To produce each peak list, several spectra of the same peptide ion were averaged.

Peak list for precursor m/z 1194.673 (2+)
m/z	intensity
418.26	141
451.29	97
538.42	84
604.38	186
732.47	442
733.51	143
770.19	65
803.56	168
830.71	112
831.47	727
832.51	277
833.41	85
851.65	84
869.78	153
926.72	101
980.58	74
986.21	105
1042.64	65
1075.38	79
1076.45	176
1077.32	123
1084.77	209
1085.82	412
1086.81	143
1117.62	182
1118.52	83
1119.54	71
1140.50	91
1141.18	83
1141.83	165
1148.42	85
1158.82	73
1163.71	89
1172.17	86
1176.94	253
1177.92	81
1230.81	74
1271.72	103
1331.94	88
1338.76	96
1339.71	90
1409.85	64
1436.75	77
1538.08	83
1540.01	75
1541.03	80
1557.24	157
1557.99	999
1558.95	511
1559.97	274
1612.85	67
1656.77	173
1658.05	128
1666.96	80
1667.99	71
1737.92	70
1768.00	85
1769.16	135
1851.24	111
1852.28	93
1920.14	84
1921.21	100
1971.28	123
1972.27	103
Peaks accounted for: 418.26 [b1] | 451.29 [y1] | 538.42 [y2] | 604.38 [b2] | 732.47 [b3] | 733.51 [b3 M+1] | 803.56 [a4] | 831.47 [b4] | 832.51 [b4 M+1] | 851.65 [y5] | 980.58 [y6] | 986.21 [y14^2] | 1117.62 [y7] | 1118.52 [y7 M+1] | 1158.82 [b7] | 1230.81 [y8] | 1271.72 [b8] | 1331.94 [y9] | 1540.01 [y11-H2O] | 1557.99 [y11] | 1558.95 [y11 M+1] | 1656.77 [y12] | 1666.96 [b11] | 1667.99 [b11 M+1] | 1737.92 [b12] | 1768.00 [y13-NH3]
Proposed sequence: [+304.2054]-LWQVPETLHEEALSK[+304.2054] (99%)
Chemical formula: C95[13C]14H174N26[15N]2O31; Calculated mass: 2387.3310 Da; Intensity explained: 53%; Bonds covered: 13 of 14; Protein: NAD(P)H dehydrogenase (quinone) FQR1 (FQR1, Q9LSQ5); Residues: 37-51; Order not fixed by the main ion series: P5-E6

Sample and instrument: Sample: Arabidopsis thaliana. These are CID spectra. Expect fragment mass errors of up to 0.5 m/z.